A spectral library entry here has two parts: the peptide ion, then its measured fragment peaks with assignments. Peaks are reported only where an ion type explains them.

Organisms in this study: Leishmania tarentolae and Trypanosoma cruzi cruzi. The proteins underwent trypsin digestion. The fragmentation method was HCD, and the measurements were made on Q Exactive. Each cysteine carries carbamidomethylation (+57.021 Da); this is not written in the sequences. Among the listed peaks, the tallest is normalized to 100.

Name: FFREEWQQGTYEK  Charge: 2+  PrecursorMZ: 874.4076
129.102 100 y1-H2O
130.086 50 y1-NH3
136.076 67 immonium Y
147.113 64 y1
258.145 46 y2-H2O
265.119 14 internal-TY
276.157 40 y2
293.112 13 internal-YE
439.217 48 y3
597.290 39 y5
709.326 35 b5
725.351 16 y6
865.410 22 p-H2O^2+
865.899 17 p-NH3^2+
867.418 14 a6
895.411 23 b6
1023.469 48 b7
1123.532 13 a8
1151.533 37 b8
1208.549 17 b9
1309.600 37 b10
1444.667 20 a11
1472.665 22 b11
1601.726 32 b12
Match confidence: firm, 99%